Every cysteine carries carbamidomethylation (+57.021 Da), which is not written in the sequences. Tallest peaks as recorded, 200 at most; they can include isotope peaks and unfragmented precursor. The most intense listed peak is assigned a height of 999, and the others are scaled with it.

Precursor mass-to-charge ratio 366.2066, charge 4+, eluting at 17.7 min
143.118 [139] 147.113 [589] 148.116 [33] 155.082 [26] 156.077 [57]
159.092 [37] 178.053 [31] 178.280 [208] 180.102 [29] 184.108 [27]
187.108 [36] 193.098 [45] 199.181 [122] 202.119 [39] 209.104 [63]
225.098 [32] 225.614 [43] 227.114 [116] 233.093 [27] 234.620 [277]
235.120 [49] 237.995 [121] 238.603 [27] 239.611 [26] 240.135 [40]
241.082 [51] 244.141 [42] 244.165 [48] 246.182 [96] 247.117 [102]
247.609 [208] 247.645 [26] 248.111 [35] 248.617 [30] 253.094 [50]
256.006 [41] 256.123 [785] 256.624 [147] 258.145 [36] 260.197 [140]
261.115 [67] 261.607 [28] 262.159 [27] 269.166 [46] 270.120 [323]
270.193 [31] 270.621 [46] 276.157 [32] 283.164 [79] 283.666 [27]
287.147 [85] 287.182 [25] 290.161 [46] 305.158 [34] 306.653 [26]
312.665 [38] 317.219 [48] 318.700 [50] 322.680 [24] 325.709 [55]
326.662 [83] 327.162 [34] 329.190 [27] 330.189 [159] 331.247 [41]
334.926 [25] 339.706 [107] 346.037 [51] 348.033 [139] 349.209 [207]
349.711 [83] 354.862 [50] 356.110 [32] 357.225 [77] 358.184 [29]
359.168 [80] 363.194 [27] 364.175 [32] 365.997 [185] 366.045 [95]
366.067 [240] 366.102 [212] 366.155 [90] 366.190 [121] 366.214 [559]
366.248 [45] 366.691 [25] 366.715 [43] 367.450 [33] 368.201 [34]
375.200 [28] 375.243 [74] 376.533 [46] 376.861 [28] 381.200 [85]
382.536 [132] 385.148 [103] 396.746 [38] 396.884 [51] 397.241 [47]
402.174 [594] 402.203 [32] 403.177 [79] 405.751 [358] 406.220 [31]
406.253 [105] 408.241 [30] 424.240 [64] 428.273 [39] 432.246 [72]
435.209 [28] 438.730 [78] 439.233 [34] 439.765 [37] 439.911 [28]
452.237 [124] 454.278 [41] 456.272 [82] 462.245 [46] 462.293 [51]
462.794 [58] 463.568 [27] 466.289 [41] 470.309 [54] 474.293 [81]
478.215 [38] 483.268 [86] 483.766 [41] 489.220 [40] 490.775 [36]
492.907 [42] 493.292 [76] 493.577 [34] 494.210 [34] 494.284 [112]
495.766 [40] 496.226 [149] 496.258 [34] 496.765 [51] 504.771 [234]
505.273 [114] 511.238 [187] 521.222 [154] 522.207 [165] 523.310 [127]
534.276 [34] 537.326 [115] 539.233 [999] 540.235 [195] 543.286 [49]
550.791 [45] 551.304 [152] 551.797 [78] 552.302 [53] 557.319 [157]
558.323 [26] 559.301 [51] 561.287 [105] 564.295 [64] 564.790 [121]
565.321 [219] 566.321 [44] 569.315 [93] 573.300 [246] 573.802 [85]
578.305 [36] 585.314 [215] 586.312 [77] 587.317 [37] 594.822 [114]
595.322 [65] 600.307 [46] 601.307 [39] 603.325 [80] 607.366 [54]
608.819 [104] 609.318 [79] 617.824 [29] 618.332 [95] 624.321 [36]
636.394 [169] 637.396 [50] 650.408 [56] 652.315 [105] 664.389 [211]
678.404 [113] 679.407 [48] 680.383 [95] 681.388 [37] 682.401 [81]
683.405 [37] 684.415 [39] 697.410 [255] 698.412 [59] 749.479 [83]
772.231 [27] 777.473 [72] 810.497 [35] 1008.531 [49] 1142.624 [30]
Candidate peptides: {"(carb)-SRDHLISRHAVK": "likely"}
Ions assigned: y1 at 147.113, y1 isotope at 148.116, int(HA) at 209.104, int(DH-CO) at 225.098, int(SR) at 244.141, y2 at 246.182, int(DH) at 253.094, b4-H2O²⁺ at 261.115, b4-NH3²⁺ at 261.607, b4²⁺ at 270.120, b4²⁺ isotope at 270.621, b2 at 287.147, y3 at 317.219, b5²⁺ at 326.662, b5²⁺ isotope at 327.162, y6²⁺ at 349.209, y6²⁺ isotope at 349.711, int(ISR) at 357.225, int(SRH) at 381.200, b9³⁺ at 382.536, b3-NH3 at 385.148, y7-H2O²⁺ at 396.746, y7-NH3²⁺ at 397.241, b3 at 402.174, b3 isotope at 403.177, y7²⁺ at 405.751, y7²⁺ isotope at 406.253, int(SRHA) at 452.237, y4 at 454.278, y8²⁺ at 462.293, y8²⁺ isotope at 462.794, int(LISR) at 470.309, int(ISRH) at 494.284, b8-H2O²⁺ at 495.766, b8-NH3²⁺ at 496.258, b8²⁺ at 504.771, b8²⁺ isotope at 505.273, a4 at 511.238, b4-H2O at 521.222, b4-NH3 at 522.207, b4 at 539.233, b4 isotope at 540.235, b9-H2O²⁺ at 564.295, b9-NH3²⁺ at 564.790, b9²⁺ at 573.300, b9²⁺ isotope at 573.802, b10-NH3²⁺ at 600.307, b10²⁺ at 608.819, b10²⁺ isotope at 609.318, a5 at 624.321, b5 at 652.315, y6-NH3 at 680.383, y6-NH3 isotope at 681.388, y6 at 697.410, y6 isotope at 698.412, y7 at 810.497, b8 at 1008.531

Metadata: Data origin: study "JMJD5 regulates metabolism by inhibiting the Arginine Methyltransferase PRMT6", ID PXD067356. Species listed for the study: Homo sapiens and Mus musculus. Sample conditions: genotype: JMJD5 wild type. The proteins underwent trypsin digestion. Acquisition: HCD on Orbitrap Fusion Lumos.